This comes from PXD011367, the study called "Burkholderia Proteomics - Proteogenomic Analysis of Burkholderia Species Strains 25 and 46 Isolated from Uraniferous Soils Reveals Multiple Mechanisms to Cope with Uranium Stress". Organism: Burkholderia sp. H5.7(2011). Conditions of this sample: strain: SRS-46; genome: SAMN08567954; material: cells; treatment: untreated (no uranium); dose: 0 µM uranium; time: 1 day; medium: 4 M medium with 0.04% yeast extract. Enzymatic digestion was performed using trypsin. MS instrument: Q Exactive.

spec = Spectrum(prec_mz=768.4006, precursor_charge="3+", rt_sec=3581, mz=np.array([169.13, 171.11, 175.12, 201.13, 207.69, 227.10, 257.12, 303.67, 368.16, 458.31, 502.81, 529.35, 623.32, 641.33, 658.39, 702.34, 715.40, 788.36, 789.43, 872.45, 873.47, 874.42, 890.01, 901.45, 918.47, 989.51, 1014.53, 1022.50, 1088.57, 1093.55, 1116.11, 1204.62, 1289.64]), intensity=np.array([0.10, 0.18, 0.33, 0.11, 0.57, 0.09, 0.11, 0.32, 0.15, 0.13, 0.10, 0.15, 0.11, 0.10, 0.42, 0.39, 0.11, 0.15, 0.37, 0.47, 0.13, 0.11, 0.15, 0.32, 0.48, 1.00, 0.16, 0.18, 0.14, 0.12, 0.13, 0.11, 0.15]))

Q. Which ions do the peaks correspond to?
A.
- VA internal, 171.11
- y_1, 175.12
- LS internal, 201.13
- GAQ internal, 257.12
- b_4-H2O, 368.16
- y_4, 458.31
- y_5, 529.35
- b_7-H2O, 623.32
- b_7, 641.33
- y_6, 658.39
- b_8, 788.36
- y_7, 789.43
- b_9, 901.45
- y_8, 918.47
- y_9, 989.51
- b_10, 1014.53
- y_10, 1088.57
- y_12, 1289.64

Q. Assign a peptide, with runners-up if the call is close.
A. EGAQLAAM[+15.9949]LLSNVAEMEAIVAR
Reliability: 99%
Also possible: none

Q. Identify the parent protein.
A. YicC family protein (BGV66_03520, A0A102JU14, Burkholderia ubonensis), residues 155 to 176; number of other genes with the same peptide: 1.